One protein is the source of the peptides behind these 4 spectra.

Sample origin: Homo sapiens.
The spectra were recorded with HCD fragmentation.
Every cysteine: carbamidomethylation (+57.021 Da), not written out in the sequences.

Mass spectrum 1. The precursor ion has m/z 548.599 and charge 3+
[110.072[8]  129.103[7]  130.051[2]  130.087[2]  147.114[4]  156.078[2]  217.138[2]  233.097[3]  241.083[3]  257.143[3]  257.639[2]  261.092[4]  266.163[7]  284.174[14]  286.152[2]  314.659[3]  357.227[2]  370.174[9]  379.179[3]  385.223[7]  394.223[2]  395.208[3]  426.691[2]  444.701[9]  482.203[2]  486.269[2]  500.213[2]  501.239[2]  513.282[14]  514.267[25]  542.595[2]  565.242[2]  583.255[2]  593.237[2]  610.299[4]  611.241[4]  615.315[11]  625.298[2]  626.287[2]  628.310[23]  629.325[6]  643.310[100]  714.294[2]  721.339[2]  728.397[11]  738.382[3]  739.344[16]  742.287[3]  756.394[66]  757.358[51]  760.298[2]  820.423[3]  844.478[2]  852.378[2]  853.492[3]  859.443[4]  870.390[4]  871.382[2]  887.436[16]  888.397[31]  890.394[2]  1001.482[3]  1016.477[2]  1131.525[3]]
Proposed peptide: REVEELMEDTQHK [99%]
Explained peaks:
ion	m/z
y1	147.11
y2	284.17
y4	513.28
y4++	257.14
y5	628.31
y5++	314.66
y6	757.36
y6++	379.18
y7	888.40
y7++	444.70
y8	1001.48
y8++	501.24
b2	286.15
b3	385.22
b4	514.27
b4++	257.64
b5	643.31
b6	756.39
b7	887.44
b8	1016.48
y1-H2O	129.10
y1-NH3	130.09
y2-H2O	266.16
y3-H2O	394.22
y3-NH3	395.21
y5-H2O	610.30
y6-H2O	739.34
y6-H2O++	370.17
y7-H2O	870.39
b5-H2O	625.30
b5-NH3	626.29
b6-H2O	738.38
a3	357.23
a4	486.27
a5	615.32
a6	728.40
a7	859.44
p-H2O+++	542.60
internal-ME-CO	233.10
internal-ME	261.09
internal-DTQH	482.20
immonium H	110.07

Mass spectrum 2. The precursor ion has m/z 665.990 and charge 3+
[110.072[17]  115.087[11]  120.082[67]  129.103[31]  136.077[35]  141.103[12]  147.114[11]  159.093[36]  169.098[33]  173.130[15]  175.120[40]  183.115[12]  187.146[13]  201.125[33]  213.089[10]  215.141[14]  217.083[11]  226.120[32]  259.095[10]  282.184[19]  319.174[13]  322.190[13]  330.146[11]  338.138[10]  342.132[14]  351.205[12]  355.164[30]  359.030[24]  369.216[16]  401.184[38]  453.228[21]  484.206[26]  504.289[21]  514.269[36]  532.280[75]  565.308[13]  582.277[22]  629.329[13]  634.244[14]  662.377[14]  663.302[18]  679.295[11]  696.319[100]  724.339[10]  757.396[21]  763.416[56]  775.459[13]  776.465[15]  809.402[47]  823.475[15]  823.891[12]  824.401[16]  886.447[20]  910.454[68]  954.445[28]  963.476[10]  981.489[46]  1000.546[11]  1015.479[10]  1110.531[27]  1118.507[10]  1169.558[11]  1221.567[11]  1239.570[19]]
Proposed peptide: PALSYPQEEATLNEMFR [99%]
Explained peaks:
ion	m/z
y1	175.12
y2	322.19
y3	453.23
y4	582.28
y5	696.32
y6	809.40
y7	910.45
y8	981.49
y9	1110.53
y10	1239.57
b2	169.10
b3	282.18
b4	369.22
b5	532.28
b6	629.33
b7	757.40
b9	1015.48
y5-NH3	679.30
y8-H2O	963.48
y10-H2O	1221.57
y12-NH3++	724.34
b4-H2O	351.21
b5-H2O	514.27
b11-H2O	1169.56
a2	141.10
a5	504.29
internal-LS-CO	173.13
internal-LS-H2O	183.12
internal-TL-CO	187.15
internal-LS	201.13
internal-TL	215.14
internal-PQ	226.12
internal-EE	259.10
internal-PQE	355.16
internal-PQEE	484.21
immonium F	120.08
immonium Y	136.08

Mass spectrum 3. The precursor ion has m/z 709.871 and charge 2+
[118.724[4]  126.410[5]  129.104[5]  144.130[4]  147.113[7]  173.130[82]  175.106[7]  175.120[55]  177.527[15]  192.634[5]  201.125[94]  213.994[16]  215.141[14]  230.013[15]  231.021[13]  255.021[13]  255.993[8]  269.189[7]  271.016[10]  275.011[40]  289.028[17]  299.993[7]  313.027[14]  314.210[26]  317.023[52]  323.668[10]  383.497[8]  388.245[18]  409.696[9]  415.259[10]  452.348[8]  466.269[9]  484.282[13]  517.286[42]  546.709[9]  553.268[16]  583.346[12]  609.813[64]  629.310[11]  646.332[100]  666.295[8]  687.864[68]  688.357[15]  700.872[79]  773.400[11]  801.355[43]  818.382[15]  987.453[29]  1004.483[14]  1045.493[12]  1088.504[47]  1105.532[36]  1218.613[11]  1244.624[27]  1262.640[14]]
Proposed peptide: TVITSVGDEEGRR [99%]
Explained peaks:
ion	m/z
y1	175.12
y3	388.25
y4	517.29
y5	646.33
y7	818.38
y7++	409.70
y9	1004.48
y10	1105.53
y10++	553.27
y11	1218.61
y11++	609.81
b2	201.13
b3	314.21
b4	415.26
b12	1244.62
y5-NH3	629.31
y7-NH3	801.36
y9-NH3	987.45
b5-H2O	484.28
b6-H2O	583.35
a2	173.13
p-H2O++	700.87
internal-IT	215.14

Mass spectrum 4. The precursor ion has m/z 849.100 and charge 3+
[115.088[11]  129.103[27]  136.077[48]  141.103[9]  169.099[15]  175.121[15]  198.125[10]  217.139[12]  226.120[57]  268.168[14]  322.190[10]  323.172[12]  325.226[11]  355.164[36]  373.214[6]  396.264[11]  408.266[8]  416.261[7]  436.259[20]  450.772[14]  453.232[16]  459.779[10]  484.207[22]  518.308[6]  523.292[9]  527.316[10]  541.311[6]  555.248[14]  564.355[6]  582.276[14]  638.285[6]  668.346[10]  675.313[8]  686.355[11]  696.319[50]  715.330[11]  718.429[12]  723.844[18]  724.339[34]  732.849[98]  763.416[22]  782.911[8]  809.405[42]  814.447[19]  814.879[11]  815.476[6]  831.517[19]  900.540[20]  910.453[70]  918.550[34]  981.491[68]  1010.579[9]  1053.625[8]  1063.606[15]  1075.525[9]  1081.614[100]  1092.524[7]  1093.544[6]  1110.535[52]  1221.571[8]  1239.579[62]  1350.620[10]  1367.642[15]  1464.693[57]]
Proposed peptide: APVKPGPALSYPQEEATLNEMFR [99%]
Explained peaks:
ion	m/z
y1	175.12
y2	322.19
y3	453.23
y4	582.28
y5	696.32
y6	809.41
y7	910.45
y8	981.49
y9	1110.54
y10	1239.58
y11	1367.64
y12	1464.69
y12++	732.85
y19++	1075.53
b2	169.10
b3	268.17
b4	396.26
b8	718.43
b9	831.52
b9++	416.26
b10	918.55
b10++	459.78
b11	1081.61
b11++	541.31
b15++	782.91
y9-H2O	1092.52
y10-H2O	1221.57
y11-NH3	1350.62
y11-H2O++	675.31
y12-H2O++	723.84
y12-NH3++	724.34
b10-H2O	900.54
b10-H2O++	450.77
b11-H2O	1063.61
a2	141.10
a11	1053.63
internal-PQ-CO	198.13
internal-PQ	226.12
internal-PGPA	323.17
internal-PVK	325.23
internal-PQE	355.16
internal-PGPAL	436.26
internal-PQEE	484.21
internal-PGPALS	523.29
internal-PQEEA	555.25
immonium Y	136.08

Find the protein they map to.
Dickkopf-related protein 3 (DKK3, Q9UBP4).

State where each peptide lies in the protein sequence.
APVKPGPALSYPQEEATLNEMFR (30-52), PALSYPQEEATLNEMFR (36-52), REVEELMEDTQHK (52-64), TVITSVGDEEGRR (131-143).

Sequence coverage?
14%, that is 48 of 350 residues.